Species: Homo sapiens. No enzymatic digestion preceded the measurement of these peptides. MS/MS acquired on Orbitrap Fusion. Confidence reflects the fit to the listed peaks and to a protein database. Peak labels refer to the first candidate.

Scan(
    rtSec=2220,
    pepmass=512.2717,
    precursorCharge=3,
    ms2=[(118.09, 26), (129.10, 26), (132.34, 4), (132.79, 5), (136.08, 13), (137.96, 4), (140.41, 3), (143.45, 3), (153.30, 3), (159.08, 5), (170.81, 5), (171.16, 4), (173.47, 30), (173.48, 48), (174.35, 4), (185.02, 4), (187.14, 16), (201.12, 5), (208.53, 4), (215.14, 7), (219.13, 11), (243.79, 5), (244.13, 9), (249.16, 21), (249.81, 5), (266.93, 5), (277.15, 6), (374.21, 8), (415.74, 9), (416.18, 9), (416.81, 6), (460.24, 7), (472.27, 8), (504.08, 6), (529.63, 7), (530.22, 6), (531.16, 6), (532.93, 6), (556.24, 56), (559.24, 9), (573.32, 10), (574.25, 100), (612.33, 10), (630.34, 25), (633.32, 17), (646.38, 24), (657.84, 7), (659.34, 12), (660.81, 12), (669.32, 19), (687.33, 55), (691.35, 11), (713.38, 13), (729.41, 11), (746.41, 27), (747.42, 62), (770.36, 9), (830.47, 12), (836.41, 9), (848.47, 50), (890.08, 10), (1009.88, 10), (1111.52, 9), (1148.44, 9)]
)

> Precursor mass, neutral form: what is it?
M = (m/z − 1.00728) × 3 = 1533.793 Da.

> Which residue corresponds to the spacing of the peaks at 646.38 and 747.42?
For a gap of 101.04, the match is threonine (T), with residue mass 101.05.

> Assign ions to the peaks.
118.09 → y1
219.13 → y2
646.38 → y6
747.42 → y7
374.21 → y7++
848.47 → y8
244.13 → b2
416.18 → b4
574.25 → b6
687.33 → b7
201.12 → y2-H2O
729.41 → y7-H2O
830.47 → y8-H2O
415.74 → y8-H2O++
472.27 → y9-H2O++
556.24 → b6-H2O
669.32 → b7-H2O
770.36 → b8-H2O
659.34 → a7
159.08 → internal GT
187.14 → internal TI-CO
215.14 → internal TI
460.24 → internal TTKE

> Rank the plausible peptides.
KDGDGTITTKELGTV [99%]

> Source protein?
Calmodulin-1 (CALM1, P0DP23), residues 22 to 36.

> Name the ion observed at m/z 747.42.
The peak at m/z 747.42 comes from y7, that is, the last 7 residues (TKELGTV), charge 1+.

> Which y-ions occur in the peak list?
y1, y2, y6, y7 and y8.